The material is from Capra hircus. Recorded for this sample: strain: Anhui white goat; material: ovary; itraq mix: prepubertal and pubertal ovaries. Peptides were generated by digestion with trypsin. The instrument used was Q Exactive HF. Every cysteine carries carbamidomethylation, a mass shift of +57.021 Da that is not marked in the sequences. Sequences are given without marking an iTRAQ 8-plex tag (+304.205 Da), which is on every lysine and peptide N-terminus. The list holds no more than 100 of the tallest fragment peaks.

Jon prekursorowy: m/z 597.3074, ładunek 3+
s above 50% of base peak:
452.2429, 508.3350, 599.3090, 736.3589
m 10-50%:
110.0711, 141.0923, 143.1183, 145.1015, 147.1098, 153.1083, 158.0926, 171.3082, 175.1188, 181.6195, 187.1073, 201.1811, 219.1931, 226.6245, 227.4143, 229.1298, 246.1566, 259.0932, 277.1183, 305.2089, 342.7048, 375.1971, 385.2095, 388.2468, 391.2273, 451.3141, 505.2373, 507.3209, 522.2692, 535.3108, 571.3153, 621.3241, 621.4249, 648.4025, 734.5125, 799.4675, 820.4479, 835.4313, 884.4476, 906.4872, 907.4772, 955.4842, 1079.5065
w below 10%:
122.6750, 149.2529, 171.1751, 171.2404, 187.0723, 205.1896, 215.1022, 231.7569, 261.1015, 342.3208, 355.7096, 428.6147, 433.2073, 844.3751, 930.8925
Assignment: M[+15.9949]FLGDAVDVFEAR 99%
Formula: C73[13C]7H124N19[15N]O24S
Precursor mass error: -1.1 ppm
Cleavages seen: 10 of 12
Source protein: Nucleoporin 58 (NUP58, A0A8C2QUP8)
Residues: 542-554
Labelled peaks: 158.0926 y1-NH3+, 175.1188 y1+, 187.0723 internal DA, 187.1073 internal VD-CO, 215.1022 internal VD, 229.1298 y2-NH3+, 246.1566 y2+, 277.1183 internal FE, 375.1971 y3+, 385.2095 internal AVDV, 433.2073 internal FLGD, 452.2429 b1+, 505.2373 y4-NH3+, 522.2692 y4+, 571.3153 a2+, 599.3090 b2+, 621.3241 y5+, 648.4025 b3-CH4SO+, 736.3589 y6+, 820.4479 b5-CH4SO+, 835.4313 y7+, 884.4476 b5+, 955.4842 b6+